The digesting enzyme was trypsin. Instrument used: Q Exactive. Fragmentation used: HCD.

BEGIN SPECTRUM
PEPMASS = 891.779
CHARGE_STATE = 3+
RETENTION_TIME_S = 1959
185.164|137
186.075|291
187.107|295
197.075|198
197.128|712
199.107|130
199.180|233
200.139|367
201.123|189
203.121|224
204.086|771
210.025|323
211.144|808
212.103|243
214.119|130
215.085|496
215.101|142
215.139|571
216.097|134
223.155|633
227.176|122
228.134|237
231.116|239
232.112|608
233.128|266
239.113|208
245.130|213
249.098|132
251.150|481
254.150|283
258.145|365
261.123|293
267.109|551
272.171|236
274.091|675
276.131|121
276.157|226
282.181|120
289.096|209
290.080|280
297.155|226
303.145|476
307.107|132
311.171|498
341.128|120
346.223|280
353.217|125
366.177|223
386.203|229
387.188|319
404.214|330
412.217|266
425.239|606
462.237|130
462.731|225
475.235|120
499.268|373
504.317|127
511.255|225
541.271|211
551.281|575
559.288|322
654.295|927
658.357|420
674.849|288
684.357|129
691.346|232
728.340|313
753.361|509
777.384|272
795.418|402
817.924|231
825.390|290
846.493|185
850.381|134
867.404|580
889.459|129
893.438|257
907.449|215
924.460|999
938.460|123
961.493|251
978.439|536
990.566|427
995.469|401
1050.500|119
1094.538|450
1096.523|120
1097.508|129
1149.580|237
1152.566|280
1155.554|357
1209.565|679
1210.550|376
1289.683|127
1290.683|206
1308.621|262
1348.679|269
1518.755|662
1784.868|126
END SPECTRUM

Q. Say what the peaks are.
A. 215.085: b2-NH3 | 232.112: b2 | 258.145: y2-H2O | 276.157: y2 | 311.171: int PVN | 366.177: int VHE | 386.203: y3-H2O | 387.188: y3-NH3 | 404.214: y3 | 412.217: int PVNT | 425.239: int PLVD | 462.237: int VNTF | 551.281: y4 | 559.288: int PVNTF | 654.295: y5 | 658.357: int PVNTFV | 674.849: b12-NH3++ | 753.361: y6 | 850.381: y7-NH3 | 867.404: y7 | 889.459: b8 | 978.439: y8-NH3 | 995.469: y8 | 1094.538: y9 | 1155.554: b10 | 1209.565: y10 | 1308.621: y11 | 1348.679: b12-NH3 | 1518.755: y13 | 1784.868: y15

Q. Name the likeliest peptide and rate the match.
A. CKPVNTFVHEPLVDVQNVCFQEK, probability 99%

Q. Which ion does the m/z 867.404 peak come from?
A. That's y7 at m/z 867.404, in other words the last 7 residues (NVCFQEK), charge 1+.

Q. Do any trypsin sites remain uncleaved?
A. Zero.

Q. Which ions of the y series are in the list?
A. y2, y3, y4, y5, y6, y7, y8, y9, y10, y11, y13 and y15.

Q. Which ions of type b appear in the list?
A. b2, b8 and b10.